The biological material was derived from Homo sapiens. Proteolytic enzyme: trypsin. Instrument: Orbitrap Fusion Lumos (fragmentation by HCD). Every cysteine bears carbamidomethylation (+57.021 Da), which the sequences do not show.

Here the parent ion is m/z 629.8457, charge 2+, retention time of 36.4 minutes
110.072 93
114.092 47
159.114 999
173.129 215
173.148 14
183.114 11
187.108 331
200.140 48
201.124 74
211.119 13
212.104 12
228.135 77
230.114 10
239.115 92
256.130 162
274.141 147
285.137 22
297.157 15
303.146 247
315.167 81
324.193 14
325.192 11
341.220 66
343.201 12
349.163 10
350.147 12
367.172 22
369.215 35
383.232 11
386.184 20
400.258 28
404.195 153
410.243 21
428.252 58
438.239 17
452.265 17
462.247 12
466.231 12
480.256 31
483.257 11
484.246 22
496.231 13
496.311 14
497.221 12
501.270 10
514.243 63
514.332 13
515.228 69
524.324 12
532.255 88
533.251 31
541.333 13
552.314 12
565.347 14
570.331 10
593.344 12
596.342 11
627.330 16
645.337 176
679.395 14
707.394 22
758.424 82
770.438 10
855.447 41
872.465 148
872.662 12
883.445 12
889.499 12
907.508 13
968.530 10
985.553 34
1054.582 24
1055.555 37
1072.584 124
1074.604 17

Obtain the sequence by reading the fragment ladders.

The precursor at m/z 629.8457 with charge 2+ has a neutral mass of 1257.677 Da.

y ions read from the C-terminal end; the starting point is water plus a proton (19.018):
y2 303.146: +284.128 = a gap, perhaps F + H
y3 404.195: +101.049 = T
y4 532.255: +128.060 = Q
y5 645.337: +113.082 = L/I
y6 758.424: +113.087 = L/I
y7 872.465: +114.041 = N
y8 985.553: +113.088 = L/I
y9 1072.584: +87.031 = S
Remainder from the last y ion to MH+: 186.10 = a gap, perhaps S + V

The b-ion series, read from the N-terminus, with a start of 1.007 (one proton):
b2 187.108: +186.101 = a gap, perhaps S + V
b3 274.141: +87.033 = S
b5 501.270: +227.129 = a gap, perhaps A + R, or L/I + N, or Q + V

Combined: [gap 186.101]SLNLLQT[gap 284.128]. These steps give only the mass of each gap. L stands for leucine or isoleucine, which have the same mass.

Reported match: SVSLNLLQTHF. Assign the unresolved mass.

SV accounts for the 186.101 gap (calc. 186.100).
HF accounts for the 284.128 gap (calc. 284.127).
Peptide mass: 1257.672 Da (calculated).

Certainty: high
Peak assignments: 303.15 (y2), 404.20 (y3), 532.26 (y4), 645.34 (y5), 758.42 (y6), 872.47 (y7), 985.55 (y8), 1072.58 (y9), 187.11 (b2), 274.14 (b3), 501.27 (b5), 285.14 (y2-H2O), 386.18 (y3-H2O), 514.24 (y4-H2O), 515.23 (y4-NH3), 627.33 (y5-H2O), 855.45 (y7-NH3), 968.53 (y8-NH3), 1054.58 (y9-H2O), 1055.56 (y9-NH3), 256.13 (b3-H2O), 369.22 (b4-H2O), 483.26 (b5-H2O), 484.25 (b5-NH3), 596.34 (b6-H2O), 159.11 (a2), 173.13 (internal SL-CO), 183.11 (internal SL-H2O), 200.14 (internal LN-CO), 201.12 (internal SL), 211.12 (internal TH-CO), 212.10 (internal QT-H2O), 228.14 (internal LN), 230.11 (internal QT), 239.12 (internal TH), 297.16 (internal SLN-H2O), 315.17 (internal SLN), 341.22 (internal LNL), 343.20 (internal LQT), 349.16 (internal QTH-H2O), 367.17 (internal QTH), 428.25 (internal SLNL), 480.26 (internal LQTH), 110.07 (imm H)